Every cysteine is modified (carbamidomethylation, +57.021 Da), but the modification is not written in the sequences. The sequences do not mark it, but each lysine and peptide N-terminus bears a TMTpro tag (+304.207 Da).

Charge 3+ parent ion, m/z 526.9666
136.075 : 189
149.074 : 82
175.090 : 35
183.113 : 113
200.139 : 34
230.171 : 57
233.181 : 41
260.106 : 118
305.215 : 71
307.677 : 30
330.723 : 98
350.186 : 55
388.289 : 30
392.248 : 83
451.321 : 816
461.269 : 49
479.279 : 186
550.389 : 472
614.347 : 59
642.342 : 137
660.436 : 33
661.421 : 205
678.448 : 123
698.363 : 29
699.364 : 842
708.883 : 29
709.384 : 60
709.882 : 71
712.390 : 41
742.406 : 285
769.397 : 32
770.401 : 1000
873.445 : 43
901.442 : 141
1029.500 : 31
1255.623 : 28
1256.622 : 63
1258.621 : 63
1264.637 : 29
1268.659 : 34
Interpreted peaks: 451.321 y1 +K, 550.389 y2 +V, 678.448 y3 +Q, 392.248 b1 +S, 479.279 b2 +S, 642.342 b3 +Y, 699.364 b4 +G, 770.401 b5 +A, 901.442 b6 +M, 1029.500 b7 +Q, 660.436 y3-18, 661.421 y3-17, 461.269 b2-18, 614.347 a3, 742.406 a5, 873.445 a6, 260.106 internal-MQ, 136.075 Imm-Y, 305.215 intact tag
Likeliest peptide: SSYGAMQVK
Confidence: 0.99
Runners-up: none close
Mods: only the fixed ones | Elemental formula: C57[13C]14H117N13[15N]4O20S | Calculated monoisotopic mass: 1577.8733 Da | Matched intensity: 82% | Bond coverage: 8 of 8 | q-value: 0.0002 | Precursor neutral mass: 1577.878 Da | Residues the ladder does not order: none

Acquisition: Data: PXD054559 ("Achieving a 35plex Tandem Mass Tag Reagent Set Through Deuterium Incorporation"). Source organism: Homo sapiens. Recorded for this sample: material: cells. Digest: trypsin. The peptide ions were fragmented by HCD.